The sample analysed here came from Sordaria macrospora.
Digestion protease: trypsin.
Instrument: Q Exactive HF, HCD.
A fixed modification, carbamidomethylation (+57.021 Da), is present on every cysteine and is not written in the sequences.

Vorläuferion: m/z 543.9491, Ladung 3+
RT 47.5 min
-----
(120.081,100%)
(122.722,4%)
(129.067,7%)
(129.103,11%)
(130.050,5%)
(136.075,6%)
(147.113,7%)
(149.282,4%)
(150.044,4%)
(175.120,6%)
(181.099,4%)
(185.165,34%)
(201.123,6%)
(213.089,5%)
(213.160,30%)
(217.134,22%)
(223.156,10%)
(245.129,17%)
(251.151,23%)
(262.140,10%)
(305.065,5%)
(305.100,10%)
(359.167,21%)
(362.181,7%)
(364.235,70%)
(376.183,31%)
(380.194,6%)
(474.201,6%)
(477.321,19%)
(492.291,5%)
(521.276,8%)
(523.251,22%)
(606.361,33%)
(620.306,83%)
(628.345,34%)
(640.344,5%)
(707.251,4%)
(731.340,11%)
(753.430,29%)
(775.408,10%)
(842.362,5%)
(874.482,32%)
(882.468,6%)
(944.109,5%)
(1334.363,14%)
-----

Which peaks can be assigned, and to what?
imm(F) (120.081) | y1-H2O (129.103) | y1 (147.113) | int PF-CO (217.134) | int IH-CO (223.156) | int PF (245.129) | int IH (251.151) | y2 (262.140) | int HIE-H2O (362.181) | b3 (364.235) | y3 (376.183) | int HIE (380.194) | int PFND (474.201) | b4 (477.321) | y4 (523.251) | b5 (606.361) | y5 (620.306) | y6-NH3 (731.340) | b6 (753.430) | b7 (882.468)

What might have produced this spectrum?
LIHIEFEQPFNDK
Match confidence: almost certain

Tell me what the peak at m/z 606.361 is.
It is b5 at m/z 606.361: the first 5 residues (LIHIE), charge 1+.

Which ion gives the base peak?
The ion at m/z 120.081 is imm(F), corresponding to the immonium ion of phenylalanine.

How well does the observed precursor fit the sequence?
The m/z should be 543.9472 in theory, so the error is +3.4 ppm.

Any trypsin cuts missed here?
Zero.